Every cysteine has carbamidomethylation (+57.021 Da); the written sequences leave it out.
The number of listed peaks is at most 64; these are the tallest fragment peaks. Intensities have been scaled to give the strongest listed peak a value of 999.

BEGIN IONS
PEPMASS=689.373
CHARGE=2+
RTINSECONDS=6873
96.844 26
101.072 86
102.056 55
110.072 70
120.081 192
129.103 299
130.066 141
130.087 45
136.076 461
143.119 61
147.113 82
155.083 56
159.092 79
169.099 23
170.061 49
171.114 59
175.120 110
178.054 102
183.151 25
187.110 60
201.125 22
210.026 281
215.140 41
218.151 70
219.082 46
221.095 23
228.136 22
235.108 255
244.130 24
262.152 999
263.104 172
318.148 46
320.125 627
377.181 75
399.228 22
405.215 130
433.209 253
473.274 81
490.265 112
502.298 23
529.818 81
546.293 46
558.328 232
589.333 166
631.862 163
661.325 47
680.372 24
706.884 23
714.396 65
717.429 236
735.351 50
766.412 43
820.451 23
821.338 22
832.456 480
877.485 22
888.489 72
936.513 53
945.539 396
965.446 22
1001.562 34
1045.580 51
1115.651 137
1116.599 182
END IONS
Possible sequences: {"DFGLIDKVIDSR": "confident"}
Modifications: none | Monoisotopic mass: 1376.7300 Da | Share of listed intensity explained: 68% | Observed mass: 1376.731 Da
Ions assigned: 262.152 y2 | 320.125 b3 | 832.456 y7 | 945.539 y8 | 235.108 a2 | 433.209 b4 | 717.429 y6 | 558.328 y10²⁺ | 120.081 imm(F) | 1116.599 b10 | 263.104 b2 | 589.333 y5 | 631.862 y11²⁺ | 1115.651 y10 | 405.215 a4 | 490.265 y4 | 175.120 y1 | 529.818 y9²⁺ | 473.274 y8²⁺ | 377.181 y3 | 888.489 b8 | 143.119 internal-GL-CO | 171.114 internal-GL | 661.325 b6 | 546.293 b5 | 1001.562 b9 | 680.372 precursor-H2O²⁺ | 244.130 internal-DK | 399.228 internal-GLID

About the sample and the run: Proteins were digested with trypsin. What were the spectra measured on? Q Exactive.